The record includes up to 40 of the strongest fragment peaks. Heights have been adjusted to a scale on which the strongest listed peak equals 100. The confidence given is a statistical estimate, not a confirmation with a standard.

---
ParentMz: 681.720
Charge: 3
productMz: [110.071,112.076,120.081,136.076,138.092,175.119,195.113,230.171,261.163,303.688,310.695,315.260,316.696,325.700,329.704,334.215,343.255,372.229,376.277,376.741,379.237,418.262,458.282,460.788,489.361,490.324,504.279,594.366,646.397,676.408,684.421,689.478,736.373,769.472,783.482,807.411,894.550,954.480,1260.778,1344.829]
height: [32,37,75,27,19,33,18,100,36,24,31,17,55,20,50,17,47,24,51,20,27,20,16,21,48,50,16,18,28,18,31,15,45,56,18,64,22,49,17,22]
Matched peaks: 376.277 [y1+ +K[TMT6plex]] | 489.361 [y2+ +I] | 689.478 [y4+ +SL] | 458.282 [b1+ +[TMT6plex]-K[Succinyl]] | 736.373 [b3+ +YD] | 807.411 [b4+ +A] | 954.480 [b5+ +F] | 120.081 [immonium F] | 136.076 [immonium Y] | 230.171 [whole tag]
Likeliest peptide: [TMT6plex]-K[Succinyl]YDAFLASESLIK[TMT6plex]
Reliability: 0.90
PTMs: a TMT 6/10/11-plex tag on the N-terminus, succinylation on K1 and a TMT 6/10/11-plex tag on K13 | Chemical formula: C89[13C]8H153N17[15N]2O28 | Explained intensity: 37% | Cleavages seen: 7 of 12 | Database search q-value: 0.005 | Species: Homo sapiens | Precursor neutral mass: 2042.138 Da | Stretches of unproven order: Y2-D3, L6-E9, S10-L11

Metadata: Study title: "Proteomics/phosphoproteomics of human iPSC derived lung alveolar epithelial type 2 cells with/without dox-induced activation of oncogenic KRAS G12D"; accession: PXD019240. Taxonomy: Homo sapiens. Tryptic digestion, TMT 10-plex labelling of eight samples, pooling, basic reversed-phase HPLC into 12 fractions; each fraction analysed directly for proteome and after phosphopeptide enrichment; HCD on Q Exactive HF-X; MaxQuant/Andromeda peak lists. Sample details: strain: iPSC line with NKX2-1 GFP and SFTPC tdTomato reporters; material: iPSC-derived alveolar epithelial type 2 cells; genotype: doxycycline-inducible KRAS G12D in AAVS1; extract: whole proteome; tmt mix: doxycycline vs vehicle. Digestion was done with trypsin. These spectra were measured on Q Exactive HF-X. Fragment m/z values are singly charged equivalents where a charge could be assigned, and as recorded otherwise.